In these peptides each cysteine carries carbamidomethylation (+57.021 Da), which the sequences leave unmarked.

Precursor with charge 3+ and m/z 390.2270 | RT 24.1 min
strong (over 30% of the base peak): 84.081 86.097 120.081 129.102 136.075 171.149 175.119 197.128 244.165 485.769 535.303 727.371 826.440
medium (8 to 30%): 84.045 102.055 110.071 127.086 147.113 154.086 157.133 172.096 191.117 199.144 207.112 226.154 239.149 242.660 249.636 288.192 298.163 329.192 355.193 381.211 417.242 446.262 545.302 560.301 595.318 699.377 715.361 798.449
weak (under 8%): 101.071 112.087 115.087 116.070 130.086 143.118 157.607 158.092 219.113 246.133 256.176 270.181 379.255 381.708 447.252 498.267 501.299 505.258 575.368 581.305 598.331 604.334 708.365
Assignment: VVVRPSGTEPK
Assignment confidence: very strong, 98%
Theoretical neutral mass: 1167.6612 Da
Explained intensity: 41%
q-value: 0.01
Source protein: Phosphomannomutase (RAM_04620, A0A9R0U6B0)
Protein positions: 496-506
Organism: Amycolatopsis mediterranei
Neutral mass: 1167.659 Da
Fragment matches: 84.05 Imm-E-H2O, 84.08 Imm-K-NH3, 102.06 Imm-E, 112.09 Imm-R-NH3, 129.10 y(1)-H2O, 130.09 y(1)-NH3, 147.11 y(1), 171.15 a(2), 199.14 b(2), 226.15 y(2)-H2O, 244.17 y(2), 355.19 y(3)-H2O, 485.77 y(9)++, 535.30 y(10)++, 715.36 y(7)

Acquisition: Sample: Amycolatopsis mediterranei S699. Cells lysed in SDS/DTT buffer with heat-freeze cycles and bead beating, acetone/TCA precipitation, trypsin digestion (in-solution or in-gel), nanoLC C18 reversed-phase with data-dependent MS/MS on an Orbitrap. Recorded for this sample: material: cells. Proteins were proteolysed with trypsin. Measured on Q Exactive.